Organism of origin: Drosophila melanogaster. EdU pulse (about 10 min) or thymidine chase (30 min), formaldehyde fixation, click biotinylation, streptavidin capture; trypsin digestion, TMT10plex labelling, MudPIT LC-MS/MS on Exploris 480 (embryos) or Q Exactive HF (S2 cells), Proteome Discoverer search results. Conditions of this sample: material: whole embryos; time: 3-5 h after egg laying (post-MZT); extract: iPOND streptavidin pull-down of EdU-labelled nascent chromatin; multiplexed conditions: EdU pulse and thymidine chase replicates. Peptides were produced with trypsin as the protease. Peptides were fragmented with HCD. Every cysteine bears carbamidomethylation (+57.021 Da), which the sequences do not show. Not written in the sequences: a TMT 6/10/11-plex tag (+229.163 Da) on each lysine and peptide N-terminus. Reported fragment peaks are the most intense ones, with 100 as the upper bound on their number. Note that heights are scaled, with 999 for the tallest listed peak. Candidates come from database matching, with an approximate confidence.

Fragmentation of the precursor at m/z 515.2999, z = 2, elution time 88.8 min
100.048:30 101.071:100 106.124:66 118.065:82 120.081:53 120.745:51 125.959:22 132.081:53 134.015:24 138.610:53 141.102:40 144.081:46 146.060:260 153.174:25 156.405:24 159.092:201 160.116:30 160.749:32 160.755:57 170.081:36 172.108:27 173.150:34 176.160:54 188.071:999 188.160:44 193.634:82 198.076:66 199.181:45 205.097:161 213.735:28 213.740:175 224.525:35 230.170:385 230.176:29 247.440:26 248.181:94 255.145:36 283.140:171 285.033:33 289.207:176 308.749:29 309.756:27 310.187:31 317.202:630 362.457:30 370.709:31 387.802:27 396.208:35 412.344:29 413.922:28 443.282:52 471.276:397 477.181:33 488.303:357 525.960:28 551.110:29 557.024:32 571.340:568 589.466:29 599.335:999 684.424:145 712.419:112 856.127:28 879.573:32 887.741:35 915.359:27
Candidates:
1) SPGQLLW (good, 90%)
Modified residues: only the fixed ones; Elemental formula: C46[13C]4H77N10[15N]O12; Monoisotopic mass: 1028.5858 Da; Precursor error: -0.5 ppm; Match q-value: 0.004; Taxon: Drosophila melanogaster; Neutral mass: 1028.585 Da; Order taken from the database: P2-G3
Annotation:
- immonium Q, 101.071
- immonium W, 159.092
- y1, 205.097
- tag ion, 230.170
- int(PGQ), 283.140
- a1, 289.207
- b1, 317.202
- a3, 443.282
- b3, 471.276
- a4, 571.340
- b4, 599.335
- a5, 684.424
- b5, 712.419